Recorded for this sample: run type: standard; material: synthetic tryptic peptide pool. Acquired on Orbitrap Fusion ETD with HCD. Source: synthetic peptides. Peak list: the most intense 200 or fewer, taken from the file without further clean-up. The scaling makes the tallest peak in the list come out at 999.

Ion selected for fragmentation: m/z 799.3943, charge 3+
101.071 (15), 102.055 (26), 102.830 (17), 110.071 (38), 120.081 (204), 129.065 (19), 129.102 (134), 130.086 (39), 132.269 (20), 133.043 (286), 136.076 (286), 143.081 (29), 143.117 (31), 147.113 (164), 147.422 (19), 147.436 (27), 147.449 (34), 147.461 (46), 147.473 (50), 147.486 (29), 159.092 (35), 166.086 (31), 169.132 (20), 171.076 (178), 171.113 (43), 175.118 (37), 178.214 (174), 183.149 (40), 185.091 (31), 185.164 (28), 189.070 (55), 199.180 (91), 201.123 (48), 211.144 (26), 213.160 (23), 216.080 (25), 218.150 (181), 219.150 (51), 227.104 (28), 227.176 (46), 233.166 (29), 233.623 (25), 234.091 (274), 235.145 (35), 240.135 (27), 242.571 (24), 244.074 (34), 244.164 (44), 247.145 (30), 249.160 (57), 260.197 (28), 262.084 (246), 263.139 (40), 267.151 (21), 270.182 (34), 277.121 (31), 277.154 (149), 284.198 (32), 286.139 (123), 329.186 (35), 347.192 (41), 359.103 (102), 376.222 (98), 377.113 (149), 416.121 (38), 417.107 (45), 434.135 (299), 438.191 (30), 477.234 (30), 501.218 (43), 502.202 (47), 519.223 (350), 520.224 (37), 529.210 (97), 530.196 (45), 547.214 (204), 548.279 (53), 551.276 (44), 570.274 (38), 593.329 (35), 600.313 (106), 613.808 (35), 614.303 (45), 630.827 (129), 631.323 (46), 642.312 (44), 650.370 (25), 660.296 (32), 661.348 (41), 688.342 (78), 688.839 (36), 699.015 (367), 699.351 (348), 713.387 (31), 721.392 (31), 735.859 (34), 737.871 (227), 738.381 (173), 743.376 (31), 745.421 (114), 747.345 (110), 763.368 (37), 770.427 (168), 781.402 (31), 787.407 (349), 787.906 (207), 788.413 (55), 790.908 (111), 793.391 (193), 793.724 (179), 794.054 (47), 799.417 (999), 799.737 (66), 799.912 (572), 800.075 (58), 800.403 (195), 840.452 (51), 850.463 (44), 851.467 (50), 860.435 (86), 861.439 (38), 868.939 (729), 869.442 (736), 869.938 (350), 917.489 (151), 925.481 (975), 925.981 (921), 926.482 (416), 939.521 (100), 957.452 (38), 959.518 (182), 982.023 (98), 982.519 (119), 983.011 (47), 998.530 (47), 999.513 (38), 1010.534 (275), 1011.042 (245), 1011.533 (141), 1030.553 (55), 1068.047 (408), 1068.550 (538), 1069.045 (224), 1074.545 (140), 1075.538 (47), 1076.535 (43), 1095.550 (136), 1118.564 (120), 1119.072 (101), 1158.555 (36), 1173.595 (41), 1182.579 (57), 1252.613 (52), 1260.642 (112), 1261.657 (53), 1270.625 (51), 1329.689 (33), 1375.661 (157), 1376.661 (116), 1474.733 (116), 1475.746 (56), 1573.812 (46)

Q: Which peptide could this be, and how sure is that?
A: C(cam)TDGIIYVVDSVDVDRLEEAK (very strong, 99%)

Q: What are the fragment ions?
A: 102.055 is imm. E | 129.102 is y1-H2O | 130.086 is y1-NH3 | 133.043 is a1 | 136.076 is imm. Y | 143.117 is internal GI-CO | 147.113 is y1 | 171.113 is internal GI | 199.180 is internal II-CO | 201.123 is y2-NH3 | 218.150 is y2 | 219.150 is y2+i | 227.176 is internal II | 234.091 is a2 | 235.145 is internal YV-CO | 244.074 is b2-H2O | 249.160 is internal IY-CO | 262.084 is b2 | 263.139 is internal YV | 277.154 is internal IY | 284.198 is internal GII | 286.139 is internal DGI | 329.186 is y3-H2O | 347.192 is y3 | 359.103 is b3-H2O | 376.222 is internal IYV | 377.113 is b3 | 416.121 is b4-H2O | 434.135 is b4 | 477.234 is internal YVVD | 519.223 is a5 | 520.224 is a5+i | 529.210 is b5-H2O | 547.214 is b5 | 630.827 is y11²⁺ | 631.323 is y11²⁺+i | 660.296 is b6 | 688.342 is y12²⁺ | 688.839 is y12²⁺+i | 737.871 is y13²⁺ | 738.381 is y13²⁺+i | 745.421 is y6 | 787.407 is y14²⁺ | 787.906 is y14²⁺+i | 788.413 is y14²⁺+2i | 793.391 is precursor-H2O³⁺ | 793.724 is precursor-H2O³⁺+i | 794.054 is precursor-H2O³⁺+2i | 860.435 is y7 | 861.439 is y7+i | 868.939 is y15²⁺ | 869.442 is y15²⁺+i | 869.938 is y15²⁺+2i | 925.481 is y16²⁺ | 925.981 is y16²⁺+i | 926.482 is y16²⁺+2i | 959.518 is y8 | 982.023 is y17²⁺ | 982.519 is y17²⁺+i | 983.011 is y17²⁺+2i | 1010.534 is y18²⁺ | 1011.042 is y18²⁺+i | 1011.533 is y18²⁺+2i | 1068.047 is y19²⁺ | 1068.550 is y19²⁺+i | 1069.045 is y19²⁺+2i | 1074.545 is y9 | 1075.538 is y9+i | 1076.535 is y9+2i | 1118.564 is y20²⁺ | 1119.072 is y20²⁺+i | 1173.595 is y10 | 1260.642 is y11 | 1261.657 is y11+i | 1375.661 is y12 | 1376.661 is y12+i | 1474.733 is y13 | 1475.746 is y13+i | 1573.812 is y14

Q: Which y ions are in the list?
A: y1, y2, y3, y6, y7, y8, y9, y10, y11, y12, y13, y14, y15, y16, y17, y18, y19 and y20.

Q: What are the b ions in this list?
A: b2, b3, b4, b5 and b6.

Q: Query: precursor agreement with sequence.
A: The expected m/z is 799.3932, making the error +1.4 ppm.

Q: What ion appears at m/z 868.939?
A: m/z 868.939 is labelled y15²⁺, which refers to the last 15 residues (YVVDSVDVDRLEEAK), charge 2+.